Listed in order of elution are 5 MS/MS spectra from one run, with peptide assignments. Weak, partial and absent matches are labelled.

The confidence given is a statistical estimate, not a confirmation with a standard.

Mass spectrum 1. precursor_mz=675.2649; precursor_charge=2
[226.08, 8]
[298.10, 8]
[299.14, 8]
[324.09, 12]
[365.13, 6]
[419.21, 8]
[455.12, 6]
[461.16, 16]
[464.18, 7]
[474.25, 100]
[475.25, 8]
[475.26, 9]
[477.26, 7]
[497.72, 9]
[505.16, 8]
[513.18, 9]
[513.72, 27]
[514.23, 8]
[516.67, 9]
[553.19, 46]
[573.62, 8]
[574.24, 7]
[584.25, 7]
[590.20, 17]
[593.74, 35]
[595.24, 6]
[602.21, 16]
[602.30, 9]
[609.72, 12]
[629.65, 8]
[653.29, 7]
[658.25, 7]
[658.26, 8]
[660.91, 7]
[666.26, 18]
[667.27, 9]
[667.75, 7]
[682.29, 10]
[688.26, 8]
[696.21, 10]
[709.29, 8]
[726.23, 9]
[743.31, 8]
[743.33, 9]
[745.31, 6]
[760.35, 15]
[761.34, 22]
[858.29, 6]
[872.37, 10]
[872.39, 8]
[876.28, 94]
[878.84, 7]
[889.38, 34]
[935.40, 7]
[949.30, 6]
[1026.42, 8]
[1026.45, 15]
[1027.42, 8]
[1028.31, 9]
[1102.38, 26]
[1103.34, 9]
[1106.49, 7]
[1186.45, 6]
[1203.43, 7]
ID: YC[+57.0215]HEGNDPETK - 0.99
Share of listed intensity explained: 53% | Cleavage: one end was not made by the enzyme
Peak annotations:
[226.08, 8] "unknown"
[298.10, 8] "unknown"
[299.14, 8] "unknown"
[324.09, 12] "b2"
[365.13, 6] "unknown"
[419.21, 8] "unknown"
[455.12, 6] "unknown"
[461.16, 16] "b3"
[464.18, 7] "unknown"
[474.25, 100] "y4"
[475.25, 8] "unknown"
[475.26, 9] "unknown"
[477.26, 7] "unknown"
[497.72, 9] "unknown"
[505.16, 8] "unknown"
[513.18, 9] "unknown"
[513.72, 27] "y9²⁺"
[514.23, 8] "unknown"
[516.67, 9] "unknown"
[553.19, 46] "unknown"
[573.62, 8] "unknown"
[574.24, 7] "unknown"
[584.25, 7] "unknown"
[590.20, 17] "b4"
[593.74, 35] "y10²⁺"
[595.24, 6] "unknown"
[602.21, 16] "b10²⁺"
[602.30, 9] "unknown"
[609.72, 12] "unknown"
[629.65, 8] "unknown"
[653.29, 7] "unknown"
[658.25, 7] "unknown"
[658.26, 8] "unknown"
[660.91, 7] "unknown"
[666.26, 18] "prec-H2O²⁺"
[667.27, 9] "unknown"
[667.75, 7] "unknown"
[682.29, 10] "unknown"
[688.26, 8] "unknown"
[696.21, 10] "unknown"
[709.29, 8] "unknown"
[726.23, 9] "unknown"
[743.31, 8] "unknown"
[743.33, 9] "y7-NH3"
[745.31, 6] "unknown"
[760.35, 15] "y7"
[761.34, 22] "unknown"
[858.29, 6] "b7-H2O"
[872.37, 10] "y8-NH3"
[872.39, 8] "unknown"
[876.28, 94] "b7"
[878.84, 7] "unknown"
[889.38, 34] "y8"
[935.40, 7] "unknown"
[949.30, 6] "unknown"
[1026.42, 8] "unknown"
[1026.45, 15] "y9"
[1027.42, 8] "unknown"
[1028.31, 9] "unknown"
[1102.38, 26] "b9"
[1103.34, 9] "unknown"
[1106.49, 7] "unknown"
[1186.45, 6] "y10"
[1203.43, 7] "b10"

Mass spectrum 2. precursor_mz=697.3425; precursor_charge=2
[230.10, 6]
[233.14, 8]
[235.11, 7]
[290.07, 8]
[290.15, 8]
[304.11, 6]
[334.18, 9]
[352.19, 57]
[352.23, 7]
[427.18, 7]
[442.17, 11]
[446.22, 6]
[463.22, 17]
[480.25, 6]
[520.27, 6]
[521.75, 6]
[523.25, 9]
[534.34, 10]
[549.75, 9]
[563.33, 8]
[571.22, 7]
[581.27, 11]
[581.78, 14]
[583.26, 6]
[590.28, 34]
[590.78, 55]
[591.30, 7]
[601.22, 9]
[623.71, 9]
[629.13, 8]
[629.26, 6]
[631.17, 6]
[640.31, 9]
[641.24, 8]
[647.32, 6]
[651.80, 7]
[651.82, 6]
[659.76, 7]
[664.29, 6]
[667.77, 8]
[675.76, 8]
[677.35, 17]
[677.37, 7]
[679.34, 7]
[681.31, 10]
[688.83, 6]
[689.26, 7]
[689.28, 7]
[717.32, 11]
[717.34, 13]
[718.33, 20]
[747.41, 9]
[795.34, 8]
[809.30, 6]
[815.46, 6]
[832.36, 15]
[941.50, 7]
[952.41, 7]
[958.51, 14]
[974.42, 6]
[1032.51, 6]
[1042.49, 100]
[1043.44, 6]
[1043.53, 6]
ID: TLHPLDPEENTK - 0.70
Peak annotations:
[230.10, 6] "unknown"
[233.14, 8] "unknown"
[235.11, 7] "unknown"
[290.07, 8] "unknown"
[290.15, 8] "unknown"
[304.11, 6] "unknown"
[334.18, 9] "b3-H2O"
[352.19, 57] "b3"
[352.23, 7] "unknown"
[427.18, 7] "unknown"
[442.17, 11] "unknown"
[446.22, 6] "unknown"
[463.22, 17] "internal-HPLD"
[480.25, 6] "unknown"
[520.27, 6] "unknown"
[521.75, 6] "y9²⁺"
[523.25, 9] "unknown"
[534.34, 10] "unknown"
[549.75, 9] "unknown"
[563.33, 8] "unknown"
[571.22, 7] "unknown"
[581.27, 11] "y10-H2O²⁺"
[581.78, 14] "y10-NH3²⁺"
[583.26, 6] "unknown"
[590.28, 34] "y10²⁺"
[590.78, 55] "unknown"
[591.30, 7] "unknown"
[601.22, 9] "unknown"
[623.71, 9] "unknown"
[629.13, 8] "unknown"
[629.26, 6] "unknown"
[631.17, 6] "unknown"
[640.31, 9] "unknown"
[641.24, 8] "unknown"
[647.32, 6] "unknown"
[651.80, 7] "unknown"
[651.82, 6] "unknown"
[659.76, 7] "unknown"
[664.29, 6] "unknown"
[667.77, 8] "unknown"
[675.76, 8] "unknown"
[677.35, 17] "unknown"
[677.37, 7] "b6"
[679.34, 7] "unknown"
[681.31, 10] "internal-PLDPEE"
[688.83, 6] "prec-NH3²⁺"
[689.26, 7] "unknown"
[689.28, 7] "unknown"
[717.32, 11] "unknown"
[717.34, 13] "y6"
[718.33, 20] "unknown"
[747.41, 9] "unknown"
[795.34, 8] "unknown"
[809.30, 6] "unknown"
[815.46, 6] "unknown"
[832.36, 15] "y7"
[941.50, 7] "unknown"
[952.41, 7] "unknown"
[958.51, 14] "unknown"
[974.42, 6] "unknown"
[1032.51, 6] "b9"
[1042.49, 100] "y9"
[1043.44, 6] "unknown"
[1043.53, 6] "unknown"

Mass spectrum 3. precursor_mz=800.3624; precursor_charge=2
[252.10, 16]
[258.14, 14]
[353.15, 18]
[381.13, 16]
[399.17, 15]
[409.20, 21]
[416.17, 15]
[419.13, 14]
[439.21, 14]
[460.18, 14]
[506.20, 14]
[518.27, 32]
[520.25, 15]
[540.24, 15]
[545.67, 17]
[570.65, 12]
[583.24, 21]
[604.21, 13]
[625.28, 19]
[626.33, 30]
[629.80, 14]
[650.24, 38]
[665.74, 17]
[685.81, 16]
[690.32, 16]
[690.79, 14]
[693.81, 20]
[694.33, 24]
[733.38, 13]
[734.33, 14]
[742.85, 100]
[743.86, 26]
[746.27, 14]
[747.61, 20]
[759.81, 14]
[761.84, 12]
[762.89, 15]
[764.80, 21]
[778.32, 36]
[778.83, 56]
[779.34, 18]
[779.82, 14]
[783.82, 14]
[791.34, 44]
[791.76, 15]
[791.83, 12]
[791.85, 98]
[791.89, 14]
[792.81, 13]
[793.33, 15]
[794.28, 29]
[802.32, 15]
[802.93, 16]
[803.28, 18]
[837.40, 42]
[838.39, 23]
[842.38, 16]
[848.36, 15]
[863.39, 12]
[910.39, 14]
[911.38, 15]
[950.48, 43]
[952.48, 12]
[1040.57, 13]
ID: DPENGHLFNC[+57.0215]IQR - 0.50; alternatively DPENGHIFNC[+57.0215]IQR - 0.50
Peak annotations (top candidate):
[252.10, 16] "unknown"
[258.14, 14] "unknown"
[353.15, 18] "unknown"
[381.13, 16] "unknown"
[399.17, 15] "unknown"
[409.20, 21] "unknown"
[416.17, 15] "unknown"
[419.13, 14] "unknown"
[439.21, 14] "unknown"
[460.18, 14] "unknown"
[506.20, 14] "unknown"
[518.27, 32] "unknown"
[520.25, 15] "unknown"
[540.24, 15] "unknown"
[545.67, 17] "unknown"
[570.65, 12] "unknown"
[583.24, 21] "unknown"
[604.21, 13] "unknown"
[625.28, 19] "unknown"
[626.33, 30] "unknown"
[629.80, 14] "y10²⁺"
[650.24, 38] "b6"
[665.74, 17] "unknown"
[685.81, 16] "y11-NH3²⁺"
[690.32, 16] "unknown"
[690.79, 14] "unknown"
[693.81, 20] "unknown"
[694.33, 24] "y11²⁺"
[733.38, 13] "unknown"
[734.33, 14] "y12-NH3²⁺"
[742.85, 100] "y12²⁺"
[743.86, 26] "unknown"
[746.27, 14] "unknown"
[747.61, 20] "unknown"
[759.81, 14] "unknown"
[761.84, 12] "unknown"
[762.89, 15] "unknown"
[764.80, 21] "unknown"
[778.32, 36] "unknown"
[778.83, 56] "unknown"
[779.34, 18] "unknown"
[779.82, 14] "unknown"
[783.82, 14] "unknown"
[791.34, 44] "unknown"
[791.76, 15] "unknown"
[791.83, 12] "unknown"
[791.85, 98] "prec-NH3²⁺"
[791.89, 14] "unknown"
[792.81, 13] "unknown"
[793.33, 15] "unknown"
[794.28, 29] "unknown"
[802.32, 15] "unknown"
[802.93, 16] "unknown"
[803.28, 18] "unknown"
[837.40, 42] "y6"
[838.39, 23] "unknown"
[842.38, 16] "unknown"
[848.36, 15] "unknown"
[863.39, 12] "unknown"
[910.39, 14] "b8"
[911.38, 15] "unknown"
[950.48, 43] "y7"
[952.48, 12] "unknown"
[1040.57, 13] "unknown"

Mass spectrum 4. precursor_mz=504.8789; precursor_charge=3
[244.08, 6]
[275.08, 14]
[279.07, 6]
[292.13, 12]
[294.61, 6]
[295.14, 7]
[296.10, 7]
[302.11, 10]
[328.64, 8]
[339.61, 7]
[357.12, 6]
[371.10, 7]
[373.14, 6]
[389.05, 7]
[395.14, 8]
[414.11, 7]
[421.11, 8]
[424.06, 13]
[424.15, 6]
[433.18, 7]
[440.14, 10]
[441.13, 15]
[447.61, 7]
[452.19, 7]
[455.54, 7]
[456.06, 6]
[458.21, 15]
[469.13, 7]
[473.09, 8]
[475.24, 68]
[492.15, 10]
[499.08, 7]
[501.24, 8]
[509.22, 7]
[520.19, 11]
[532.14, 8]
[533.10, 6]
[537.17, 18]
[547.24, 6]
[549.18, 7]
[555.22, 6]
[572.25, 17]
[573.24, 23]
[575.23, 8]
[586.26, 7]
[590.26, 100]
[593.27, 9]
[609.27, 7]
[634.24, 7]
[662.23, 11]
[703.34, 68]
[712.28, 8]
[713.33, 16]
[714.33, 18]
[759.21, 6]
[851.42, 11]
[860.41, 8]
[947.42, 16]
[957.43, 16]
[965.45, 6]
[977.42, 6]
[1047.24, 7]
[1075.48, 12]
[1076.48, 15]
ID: NC[+57.0215]YQN[-17.0265]FLDYHR - 0.50; alternatively NC[+57.0215]YQ[-17.0265]NFLDYHR - 0.20
Peak annotations (top candidate):
[244.08, 6] "unknown"
[275.08, 14] "b2"
[279.07, 6] "unknown"
[292.13, 12] "unknown"
[294.61, 6] "unknown"
[295.14, 7] "unknown"
[296.10, 7] "unknown"
[302.11, 10] "unknown"
[328.64, 8] "unknown"
[339.61, 7] "unknown"
[357.12, 6] "unknown"
[371.10, 7] "unknown"
[373.14, 6] "unknown"
[389.05, 7] "unknown"
[395.14, 8] "unknown"
[414.11, 7] "unknown"
[421.11, 8] "b3-NH3"
[424.06, 13] "unknown"
[424.15, 6] "unknown"
[433.18, 7] "unknown"
[440.14, 10] "unknown"
[441.13, 15] "unknown"
[447.61, 7] "unknown"
[452.19, 7] "unknown"
[455.54, 7] "unknown"
[456.06, 6] "unknown"
[458.21, 15] "y3-NH3"
[469.13, 7] "unknown"
[473.09, 8] "unknown"
[475.24, 68] "y3"
[492.15, 10] "unknown"
[499.08, 7] "unknown"
[501.24, 8] "unknown"
[509.22, 7] "unknown"
[520.19, 11] "unknown"
[532.14, 8] "unknown"
[533.10, 6] "unknown"
[537.17, 18] "unknown"
[547.24, 6] "unknown"
[549.18, 7] "unknown"
[555.22, 6] "unknown"
[572.25, 17] "y4-H2O"
[573.24, 23] "y4-NH3"
[575.23, 8] "unknown"
[586.26, 7] "unknown"
[590.26, 100] "y4"
[593.27, 9] "unknown"
[609.27, 7] "unknown"
[634.24, 7] "unknown"
[662.23, 11] "unknown"
[703.34, 68] "y5"
[712.28, 8] "unknown"
[713.33, 16] "unknown"
[714.33, 18] "unknown"
[759.21, 6] "unknown"
[851.42, 11] "unknown"
[860.41, 8] "unknown"
[947.42, 16] "y7"
[957.43, 16] "unknown"
[965.45, 6] "unknown"
[977.42, 6] "unknown"
[1047.24, 7] "unknown"
[1075.48, 12] "y8"
[1076.48, 15] "y8 isotope"

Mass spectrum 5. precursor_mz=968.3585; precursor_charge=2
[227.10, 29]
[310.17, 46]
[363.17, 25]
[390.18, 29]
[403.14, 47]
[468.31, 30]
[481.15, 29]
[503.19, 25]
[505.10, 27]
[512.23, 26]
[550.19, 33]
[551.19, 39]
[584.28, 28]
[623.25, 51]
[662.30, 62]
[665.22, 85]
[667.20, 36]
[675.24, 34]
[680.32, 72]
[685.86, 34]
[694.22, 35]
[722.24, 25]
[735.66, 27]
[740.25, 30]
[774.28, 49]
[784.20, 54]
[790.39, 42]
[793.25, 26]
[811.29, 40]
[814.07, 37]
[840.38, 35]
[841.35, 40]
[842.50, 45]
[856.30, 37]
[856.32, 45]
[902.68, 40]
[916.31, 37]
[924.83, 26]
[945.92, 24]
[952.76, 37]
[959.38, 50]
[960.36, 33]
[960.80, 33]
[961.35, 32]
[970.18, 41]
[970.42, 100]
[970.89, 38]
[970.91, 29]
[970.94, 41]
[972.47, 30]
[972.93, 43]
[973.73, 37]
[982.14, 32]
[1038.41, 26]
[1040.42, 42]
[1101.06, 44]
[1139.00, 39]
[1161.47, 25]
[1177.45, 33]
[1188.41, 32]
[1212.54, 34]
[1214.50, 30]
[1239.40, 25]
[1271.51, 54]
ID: PEYC[+57.0215]DGSSAEC[+57.0215]PADSYK - 0.80
Peak annotations:
[227.10, 29] "b2"
[310.17, 46] "unknown"
[363.17, 25] "unknown"
[390.18, 29] "unknown"
[403.14, 47] "unknown"
[468.31, 30] "unknown"
[481.15, 29] "unknown"
[503.19, 25] "unknown"
[505.10, 27] "unknown"
[512.23, 26] "y4"
[550.19, 33] "b4"
[551.19, 39] "unknown"
[584.28, 28] "unknown"
[623.25, 51] "unknown"
[662.30, 62] "y6-H2O"
[665.22, 85] "b5"
[667.20, 36] "unknown"
[675.24, 34] "unknown"
[680.32, 72] "y6"
[685.86, 34] "unknown"
[694.22, 35] "unknown"
[722.24, 25] "b6"
[735.66, 27] "unknown"
[740.25, 30] "unknown"
[774.28, 49] "unknown"
[784.20, 54] "unknown"
[790.39, 42] "unknown"
[793.25, 26] "unknown"
[811.29, 40] "unknown"
[814.07, 37] "unknown"
[840.38, 35] "unknown"
[841.35, 40] "unknown"
[842.50, 45] "unknown"
[856.30, 37] "unknown"
[856.32, 45] "unknown"
[902.68, 40] "unknown"
[916.31, 37] "unknown"
[924.83, 26] "unknown"
[945.92, 24] "unknown"
[952.76, 37] "unknown"
[959.38, 50] "prec-H2O²⁺"
[960.36, 33] "unknown"
[960.80, 33] "unknown"
[961.35, 32] "unknown"
[970.18, 41] "unknown"
[970.42, 100] "unknown"
[970.89, 38] "unknown"
[970.91, 29] "unknown"
[970.94, 41] "unknown"
[972.47, 30] "unknown"
[972.93, 43] "unknown"
[973.73, 37] "unknown"
[982.14, 32] "unknown"
[1038.41, 26] "unknown"
[1040.42, 42] "y9"
[1101.06, 44] "unknown"
[1139.00, 39] "unknown"
[1161.47, 25] "unknown"
[1177.45, 33] "unknown"
[1188.41, 32] "unknown"
[1212.54, 34] "unknown"
[1214.50, 30] "y11"
[1239.40, 25] "unknown"
[1271.51, 54] "y12"

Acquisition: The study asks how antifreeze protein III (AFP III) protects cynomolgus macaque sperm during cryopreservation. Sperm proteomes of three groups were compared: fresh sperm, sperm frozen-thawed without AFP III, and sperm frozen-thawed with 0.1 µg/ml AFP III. Recorded for this sample: organism: Macaca fascicularis; material: sperm. Enzymatic digestion was performed using trypsin. MS used: timsTOF Pro.